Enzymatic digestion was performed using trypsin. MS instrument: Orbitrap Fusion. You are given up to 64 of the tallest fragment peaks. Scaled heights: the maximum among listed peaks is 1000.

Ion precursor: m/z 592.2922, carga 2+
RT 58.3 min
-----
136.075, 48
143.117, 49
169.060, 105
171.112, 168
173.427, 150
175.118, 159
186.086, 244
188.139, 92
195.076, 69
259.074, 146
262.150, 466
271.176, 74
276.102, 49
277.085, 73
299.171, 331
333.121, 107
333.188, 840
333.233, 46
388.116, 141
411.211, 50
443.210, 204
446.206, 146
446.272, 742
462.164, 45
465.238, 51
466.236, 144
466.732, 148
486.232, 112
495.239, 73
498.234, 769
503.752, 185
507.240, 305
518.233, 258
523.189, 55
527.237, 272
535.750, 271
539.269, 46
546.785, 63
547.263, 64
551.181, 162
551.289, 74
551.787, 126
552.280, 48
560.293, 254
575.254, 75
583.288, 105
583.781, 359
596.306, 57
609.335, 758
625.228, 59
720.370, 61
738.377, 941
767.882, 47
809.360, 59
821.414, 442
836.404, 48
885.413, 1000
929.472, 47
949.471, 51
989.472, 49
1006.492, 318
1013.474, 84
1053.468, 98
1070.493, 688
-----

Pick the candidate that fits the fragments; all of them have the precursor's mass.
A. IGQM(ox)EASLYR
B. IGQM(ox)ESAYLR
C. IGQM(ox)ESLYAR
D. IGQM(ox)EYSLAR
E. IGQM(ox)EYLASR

Selected: E, IGQM(ox)EYLASR.

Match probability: 99%
Identified fragments:
m/z 136.075: imm. Y
m/z 143.117: a(2)
m/z 171.112: b(2)
m/z 175.118: y(1)
m/z 186.086: internal GQ
m/z 259.074: internal M(ox)E-H2O
m/z 262.150: y(2)
m/z 271.176: a(3)
m/z 276.102: internal QM(ox)
m/z 277.085: internal M(ox)E
m/z 299.171: b(3)
m/z 333.121: internal GQM(ox)
m/z 333.188: y(3)
m/z 411.211: y(7)-CH4SO^2
m/z 443.210: y(7)^2
m/z 446.206: b(4)
m/z 446.272: y(4)
m/z 462.164: internal GQM(ox)E
m/z 498.234: y(8)-H2O^2
m/z 503.752: y(9)-CH4SO^2
m/z 507.240: y(8)^2
m/z 527.237: y(9)-NH3^2
m/z 535.750: y(9)^2
m/z 560.293: prec-CH4SO^2
m/z 575.254: b(5)
m/z 583.288: prec-H2O^2
m/z 583.781: prec-NH3^2
m/z 609.335: y(5)
m/z 720.370: y(6)-H2O
m/z 738.377: y(6)
m/z 821.414: y(7)-CH4SO
m/z 885.413: y(7)
m/z 949.471: y(8)-CH4SO
m/z 1006.492: y(9)-CH4SO
m/z 1013.474: y(8)
m/z 1053.468: y(9)-NH3
m/z 1070.493: y(9)